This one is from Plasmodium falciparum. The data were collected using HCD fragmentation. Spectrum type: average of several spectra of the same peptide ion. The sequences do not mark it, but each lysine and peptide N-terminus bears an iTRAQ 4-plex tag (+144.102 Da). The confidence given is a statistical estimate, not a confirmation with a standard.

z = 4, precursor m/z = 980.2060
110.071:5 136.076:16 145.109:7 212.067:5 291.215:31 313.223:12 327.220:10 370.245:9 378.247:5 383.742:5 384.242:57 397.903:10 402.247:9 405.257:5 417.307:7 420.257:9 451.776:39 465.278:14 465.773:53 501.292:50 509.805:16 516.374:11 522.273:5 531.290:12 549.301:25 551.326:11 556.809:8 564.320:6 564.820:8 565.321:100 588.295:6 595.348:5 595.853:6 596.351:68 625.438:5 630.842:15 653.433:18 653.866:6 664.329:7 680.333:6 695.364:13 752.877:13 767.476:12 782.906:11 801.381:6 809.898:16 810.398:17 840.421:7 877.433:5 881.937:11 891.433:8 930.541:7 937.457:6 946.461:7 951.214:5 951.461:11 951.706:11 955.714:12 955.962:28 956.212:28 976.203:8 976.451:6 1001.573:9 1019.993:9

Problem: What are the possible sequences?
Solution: KVHNYAQMEDNYFET(+79.97)DEEDKRVDEEK
Conf.: probable, 95%
Other possibilities: -

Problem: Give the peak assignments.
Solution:
291.215: y1
420.257: y2
549.301: y3
664.329: y4
596.351: y7++
397.903: y7+++
653.866: y8++
782.906: y10++
522.273: y10+++
840.421: y11++
417.307: b1
516.374: b2
653.433: b3
327.220: b3++
767.476: b4
384.242: b4++
930.541: b5
465.773: b5++
1001.573: b6
501.292: b6++
565.321: b7++
630.842: b8++
695.364: b9++
752.877: b10++
809.898: b11++
891.433: b12++
402.247: y2-H2O
531.290: y3-H2O
881.937: y12-H3PO4++
946.461: y13-H3PO4++
1019.993: y14-H3PO4++
556.809: b7-NH3++
801.381: b11-NH3++
955.962: b13-H2O++
625.438: a3
955.714: precursor-H3PO4++++
110.071: imm H
136.076: imm Y
145.109: intact tag
810.398: b11++ M+1